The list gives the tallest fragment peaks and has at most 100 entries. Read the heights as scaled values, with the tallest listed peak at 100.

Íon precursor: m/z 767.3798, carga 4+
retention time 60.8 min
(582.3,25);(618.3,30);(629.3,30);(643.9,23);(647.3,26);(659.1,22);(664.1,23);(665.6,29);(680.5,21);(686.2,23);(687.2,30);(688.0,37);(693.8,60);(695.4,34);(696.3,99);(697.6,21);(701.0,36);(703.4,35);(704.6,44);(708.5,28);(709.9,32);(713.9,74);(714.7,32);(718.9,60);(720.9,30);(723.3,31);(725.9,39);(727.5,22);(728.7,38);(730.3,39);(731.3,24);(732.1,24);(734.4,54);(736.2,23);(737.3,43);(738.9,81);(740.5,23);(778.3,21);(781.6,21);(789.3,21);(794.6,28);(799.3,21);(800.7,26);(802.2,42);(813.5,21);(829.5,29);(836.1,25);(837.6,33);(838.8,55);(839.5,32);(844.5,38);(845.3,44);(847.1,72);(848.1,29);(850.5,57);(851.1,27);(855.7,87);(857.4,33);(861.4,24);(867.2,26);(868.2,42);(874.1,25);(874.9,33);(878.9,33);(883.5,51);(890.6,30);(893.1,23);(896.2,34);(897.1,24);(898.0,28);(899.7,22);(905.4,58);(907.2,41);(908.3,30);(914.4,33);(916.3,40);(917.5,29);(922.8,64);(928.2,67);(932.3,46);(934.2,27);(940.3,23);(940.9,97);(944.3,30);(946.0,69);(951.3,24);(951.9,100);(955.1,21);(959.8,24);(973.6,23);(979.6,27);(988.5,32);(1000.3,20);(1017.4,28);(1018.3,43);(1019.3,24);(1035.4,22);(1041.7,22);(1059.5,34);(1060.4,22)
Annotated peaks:
778.3: y(8)
907.2: y(9) +E
1035.4: y(10) +Q
855.7: y(17) 2+
629.3: b(6)
988.5: b(9) +TEE
1059.5: b(10) +A
781.6: b(15) 2+
908.3: y(9) isotope
1060.4: b(10) isotope
Putative peptide: DVASKQTEEAKAVFGDGVAKQENKSGASTN 99%
Mods: none; Theoretical neutral mass: 3065.4901 Da; Mass error: -0.0 ppm; Explained intensity: 9%; Backbone bonds with an ion: 8 of 29; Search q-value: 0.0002; Protein match: Ran-specific GTPase-activating protein 1 (sbp1, Q09717); Position in protein: 25-54; Protein's organism: Schizosaccharomyces pombe; Order not shown by the fragments: D1-Q6, T7-E9, K11-V13, F14-G15, D16-K20, N23-N30

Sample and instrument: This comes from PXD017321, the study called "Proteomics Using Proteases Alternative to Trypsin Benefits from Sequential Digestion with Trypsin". The sample was prepared from Schizosaccharomyces pombe OY26. Experimental condition: strain: oy26; material: whole cell lysate; extract: in-gel digest with AspN. Digestion: Asp-N. Instrument: LTQ Orbitrap Elite; fragmentation: CID. MS2 resolution: low (0.5 m/z tolerance).